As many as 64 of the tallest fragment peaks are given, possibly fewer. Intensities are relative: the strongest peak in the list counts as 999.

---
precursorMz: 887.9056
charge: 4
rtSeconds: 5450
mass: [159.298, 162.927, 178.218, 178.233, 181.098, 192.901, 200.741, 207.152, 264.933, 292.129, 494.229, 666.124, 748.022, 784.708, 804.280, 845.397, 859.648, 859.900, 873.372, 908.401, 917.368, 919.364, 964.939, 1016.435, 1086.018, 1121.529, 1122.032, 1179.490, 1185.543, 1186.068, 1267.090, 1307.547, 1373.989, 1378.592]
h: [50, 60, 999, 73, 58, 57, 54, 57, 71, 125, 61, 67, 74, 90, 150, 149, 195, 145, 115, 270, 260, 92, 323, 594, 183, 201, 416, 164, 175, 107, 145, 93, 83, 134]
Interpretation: (+42.01)-MDDREDLVYQAK(+114.04)LAEQAERYDEMVESMK, 0.90
Modifications: acetylation on the N-terminus and a diglycine remnant of ubiquitin on K12
Theoretical neutral mass: 3547.5905 Da
Mass error: +0.8 ppm
Explained intensity: 57%
Protein: 14-3-3 protein epsilon (YWHAE, P62258)
Position in protein: 1-28
Organism: Homo sapiens
Observed mass: 3547.593 Da
Stretches of unproven order: M1-D6, A14-V24, E25-K28
Assigned peaks:
292.129 int(YQ)
494.229 y4+
748.022 y18+++
804.280 b6+
908.401 y15++
917.368 b7+
964.939 y16++
1016.435 b8+
1086.018 y17++
1121.529 y18++
1122.032 y18++ iso1
1179.490 b9+
1185.543 y19++
1267.090 y20++
1307.547 b10+
1378.592 b11+

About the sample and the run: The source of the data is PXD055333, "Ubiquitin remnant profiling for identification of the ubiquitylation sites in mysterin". The sample was prepared from Homo sapiens. Experimental condition: strain: HEK293T; material: cells; genotype: mysterin RING finger and ATPase mutant (H4014N/K2426A/K2775A) overexpression; extract: K-ε-GG ubiquitin remnant peptide enrichment. The proteins were cleaved with trypsin. Recorded with HCD fragmentation (instrument: Orbitrap Fusion Lumos).